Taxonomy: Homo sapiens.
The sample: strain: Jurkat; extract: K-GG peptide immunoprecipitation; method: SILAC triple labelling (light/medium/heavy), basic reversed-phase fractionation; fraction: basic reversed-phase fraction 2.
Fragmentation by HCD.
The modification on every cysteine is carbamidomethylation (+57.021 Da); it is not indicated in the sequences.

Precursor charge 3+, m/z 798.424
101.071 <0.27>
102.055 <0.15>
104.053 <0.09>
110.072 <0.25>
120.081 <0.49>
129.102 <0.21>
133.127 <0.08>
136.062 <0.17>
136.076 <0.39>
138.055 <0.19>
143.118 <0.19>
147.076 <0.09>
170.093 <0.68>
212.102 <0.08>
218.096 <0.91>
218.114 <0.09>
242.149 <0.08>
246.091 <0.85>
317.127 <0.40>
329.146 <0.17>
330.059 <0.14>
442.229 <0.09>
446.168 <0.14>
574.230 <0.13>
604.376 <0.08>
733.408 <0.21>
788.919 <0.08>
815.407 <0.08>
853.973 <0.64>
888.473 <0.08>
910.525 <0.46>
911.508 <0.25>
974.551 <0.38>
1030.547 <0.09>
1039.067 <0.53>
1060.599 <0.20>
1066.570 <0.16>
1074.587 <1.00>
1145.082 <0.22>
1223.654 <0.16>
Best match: NMAEQIIQEIYSQ(+0.98)IQSKKKI
Probability correct: 0.50
Could also be: NMAEQIIQEIYSQIQ(+0.98)SKKKI (prob. 0.30); NMAEQIIQ(+0.98)EIYSQIQSKKKI (prob. 0.10)
Species: Homo sapiens
Identified fragments (first sequence): y18++ at 1074.587, a2 at 218.096, b2 at 246.091, y14++ at 853.973, y17++ at 1039.067, y15++ at 910.525, b3 at 317.127, Imm-Y at 136.076, y16++ at 974.551, Imm-Q at 101.071, y12++ at 733.408, Imm-E at 102.055, b4 at 446.168, b5 at 574.230, internal AEQI at 442.229, Imm-M at 104.053, y17-NH3++ at 1030.547, internal QI at 242.149, y13-NH3++ at 788.919